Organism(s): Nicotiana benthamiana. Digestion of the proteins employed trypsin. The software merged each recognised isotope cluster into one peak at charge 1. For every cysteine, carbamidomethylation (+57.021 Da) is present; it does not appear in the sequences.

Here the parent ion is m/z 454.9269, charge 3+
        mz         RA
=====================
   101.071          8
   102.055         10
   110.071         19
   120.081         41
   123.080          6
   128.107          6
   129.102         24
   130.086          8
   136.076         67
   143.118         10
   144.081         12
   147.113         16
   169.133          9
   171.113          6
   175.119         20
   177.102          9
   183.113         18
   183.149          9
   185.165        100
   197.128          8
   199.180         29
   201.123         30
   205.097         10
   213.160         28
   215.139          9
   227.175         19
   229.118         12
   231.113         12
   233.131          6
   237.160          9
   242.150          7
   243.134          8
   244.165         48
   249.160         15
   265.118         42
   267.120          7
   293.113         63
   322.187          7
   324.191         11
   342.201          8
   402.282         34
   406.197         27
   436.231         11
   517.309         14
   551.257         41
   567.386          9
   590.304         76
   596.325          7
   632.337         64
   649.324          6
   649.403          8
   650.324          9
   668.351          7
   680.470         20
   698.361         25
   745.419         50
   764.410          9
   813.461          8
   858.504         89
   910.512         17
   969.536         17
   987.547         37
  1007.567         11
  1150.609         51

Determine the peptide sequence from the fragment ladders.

Converting the precursor at m/z 454.9269 (3+) to neutral mass gives 1361.759 Da.

y series from the C-terminal end, starting value H2O + H+ (19.018):
y1 147.113: +128.095 = K
y3 402.282: +255.169 = perhaps R + V (order unknown)
y4 517.309: +115.027 = D
y5 632.337: +115.028 = D
y6 745.419: +113.082 = L/I
y7 858.504: +113.085 = L/I
y8 987.547: +129.043 = E
y9 1150.609: +163.062 = Y
From the last y ion to the whole peptide (MH+): 212.16 = perhaps L/I + V (order unknown)

That gives [212.16 Da]YELLDD[255.169 Da]K; these steps do not settle the rest. L is written for L/I.

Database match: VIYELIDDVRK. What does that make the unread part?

The gap of 212.16 is VI, calculated 212.152.
The gap of 255.169 is VR, calculated 255.170.
The peptide's calculated mass is 1361.755 Da.

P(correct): 0.99
Labelled peaks: y1 = 147.113; y3 = 402.282; y4 = 517.309; y5 = 632.337; y6 = 745.419; y7 = 858.504; y8 = 987.547; y9 = 1150.609; b2 = 213.160; y1-H2O = 129.102; y1-NH3 = 130.086; y8-H2O = 969.536; a2 = 185.165; internal LI-CO = 199.180; internal ID-CO = 201.123; internal EL-CO = 215.139; internal LI = 227.175; internal ID = 229.118; internal EL = 243.134; internal YE-CO = 265.118; internal YE = 293.113; internal LID = 342.201; internal IYE = 406.197; immonium E = 102.055; immonium Y = 136.076